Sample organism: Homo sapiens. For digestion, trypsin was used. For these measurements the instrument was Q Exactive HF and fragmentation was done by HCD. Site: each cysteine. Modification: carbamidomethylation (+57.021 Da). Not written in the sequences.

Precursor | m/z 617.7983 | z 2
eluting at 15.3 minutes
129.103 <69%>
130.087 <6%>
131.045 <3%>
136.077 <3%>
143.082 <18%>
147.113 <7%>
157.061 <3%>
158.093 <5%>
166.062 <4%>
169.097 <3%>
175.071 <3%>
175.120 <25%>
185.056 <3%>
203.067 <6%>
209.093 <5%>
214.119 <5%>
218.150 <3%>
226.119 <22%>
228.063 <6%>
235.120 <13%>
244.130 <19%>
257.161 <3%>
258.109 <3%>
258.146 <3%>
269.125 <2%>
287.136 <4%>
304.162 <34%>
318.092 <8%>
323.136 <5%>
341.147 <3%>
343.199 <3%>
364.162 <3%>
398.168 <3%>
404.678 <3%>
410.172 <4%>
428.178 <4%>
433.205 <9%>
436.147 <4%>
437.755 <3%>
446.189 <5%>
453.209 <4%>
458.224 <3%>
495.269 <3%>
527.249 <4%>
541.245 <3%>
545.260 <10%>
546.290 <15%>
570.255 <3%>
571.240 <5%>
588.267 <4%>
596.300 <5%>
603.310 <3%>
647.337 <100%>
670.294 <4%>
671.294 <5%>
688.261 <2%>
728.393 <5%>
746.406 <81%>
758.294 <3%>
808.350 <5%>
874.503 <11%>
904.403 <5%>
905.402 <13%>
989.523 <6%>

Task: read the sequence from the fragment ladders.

With a charge of 2+, the precursor at m/z 617.7983 amounts to 1233.582 Da as a neutral molecule.

y-ion series, C-terminus onward, starting at 19.018 (water plus a proton):
y1 175.120: +156.102 = R
y2 304.162: +129.042 = E
y3 433.205: +129.043 = E
y4 546.290: +113.085 = L/I
y5 647.337: +101.047 = T
y6 746.406: +99.069 = V
y7 874.503: +128.097 = K
y8 989.523: +115.020 = D
Beyond the last y ion, up to the whole peptide (MH+): 245.07 = maybe M + N; order not shown

b ions read from the N-terminal end; the starting point is a proton (1.007):
b1 131.045: +130.038 = S with the terminal +43.01
b? 588.267: +457.222 = residues left unassigned

From b 131.045, y 989.523 and the neutral mass: 115.03 = D

Calculated mass 1233.584 Da; matched peptide [+43.0058]-SDDKVTLEER. The steps do not tell L from I, so the letters chosen there are not shown by the ladders.

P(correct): 90%
Annotation:
b_1	131.045
y_1-NH3	158.093
y_1	175.120
b_2-H2O	228.063
DK internal	244.130
y_2-NH3	287.136
y_2	304.162
DKV internal	343.199
y_3	433.205
y_7++	437.755
DDKV internal	458.224
y_8++	495.269
y_4	546.290
b_5-H2O	570.255
b_5-NH3	571.240
b_5	588.267
y_5	647.337
y_6-H2O	728.393
y_6	746.406
y_7	874.503
y_8	989.523